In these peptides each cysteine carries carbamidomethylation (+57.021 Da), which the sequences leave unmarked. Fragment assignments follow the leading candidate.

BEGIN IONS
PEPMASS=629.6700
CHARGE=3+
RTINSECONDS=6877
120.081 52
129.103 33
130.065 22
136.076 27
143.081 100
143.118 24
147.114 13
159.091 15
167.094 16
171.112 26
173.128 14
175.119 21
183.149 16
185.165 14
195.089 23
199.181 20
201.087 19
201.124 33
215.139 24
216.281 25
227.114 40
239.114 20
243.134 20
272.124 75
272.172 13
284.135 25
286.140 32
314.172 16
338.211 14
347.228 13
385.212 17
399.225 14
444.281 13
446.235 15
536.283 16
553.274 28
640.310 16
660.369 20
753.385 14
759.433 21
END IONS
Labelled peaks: y2 +HA (227.114); y3 +G (284.135); y6 +PTA (553.274); y7 +S (640.310); y8 +I (753.385); b2 +AA (143.081); b3 +E (272.124); b4 +L (385.212); internal-GID (286.140); internal-AEL (314.172); internal-IGID (399.225)
First choice: AAELIGIDIHTISPTAGHA (confidence 0.90)
Monoisotopic mass: 1885.9898 Da
Precursor mass error: -0.8 ppm
Intensity explained: 38%
Bond coverage: 8 of 18
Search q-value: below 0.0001
Taxon: Proteus mirabilis

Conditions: Species listed for the study: Candida albicans and Proteus mirabilis HI4320. The sample: strain: HI4320; medium: KBM cell culture medium; treatment: none (unconditioned medium); time: 5 h. Enzyme: trypsin. Mass spectrometer: Q Exactive HF.